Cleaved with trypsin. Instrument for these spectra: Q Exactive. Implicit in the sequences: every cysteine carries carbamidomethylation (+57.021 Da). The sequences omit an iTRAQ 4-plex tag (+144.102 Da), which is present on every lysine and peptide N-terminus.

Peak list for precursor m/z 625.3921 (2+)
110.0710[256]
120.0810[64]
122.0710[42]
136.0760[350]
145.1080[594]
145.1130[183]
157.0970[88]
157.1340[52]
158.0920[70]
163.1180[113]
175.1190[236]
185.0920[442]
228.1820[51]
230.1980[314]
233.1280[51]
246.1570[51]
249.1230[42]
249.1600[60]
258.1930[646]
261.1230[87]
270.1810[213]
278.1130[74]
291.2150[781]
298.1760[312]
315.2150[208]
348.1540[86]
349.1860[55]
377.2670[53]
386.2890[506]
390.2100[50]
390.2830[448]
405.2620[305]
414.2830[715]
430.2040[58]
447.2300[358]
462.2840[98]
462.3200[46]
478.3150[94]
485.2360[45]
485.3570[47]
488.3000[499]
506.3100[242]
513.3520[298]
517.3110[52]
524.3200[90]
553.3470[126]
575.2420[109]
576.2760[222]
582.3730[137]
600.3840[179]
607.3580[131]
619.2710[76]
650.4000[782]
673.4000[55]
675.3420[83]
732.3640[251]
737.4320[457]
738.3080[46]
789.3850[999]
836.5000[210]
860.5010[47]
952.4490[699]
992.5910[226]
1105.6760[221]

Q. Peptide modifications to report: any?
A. No, nothing to report.

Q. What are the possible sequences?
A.
1. LGVVSPYVK (near certain, 99%)

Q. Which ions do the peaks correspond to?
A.
mz,ion
650.4000,y4+
291.2150,y1+
414.2830,b3+
258.1930,b1+
145.1080,intact tag
386.2890,a3+
737.4320,y5+
390.2830,y2+
185.0920,internal SP
136.0760,Imm-Y
230.1980,a1+
513.3520,b4+
992.5910,y8+
836.5000,y6+
315.2150,b2+
600.3840,b5+
582.3730,b5-H2O+
553.3470,y3+
157.0970,internal GV
261.1230,internal PY
348.1540,internal SPY
233.1280,internal PY-CO
860.5010,b7+
485.3570,a4+

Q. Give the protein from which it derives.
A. Stabilizer of axonemal microtubules 4 (Saxo4, Q148A4), residues 7 to 15.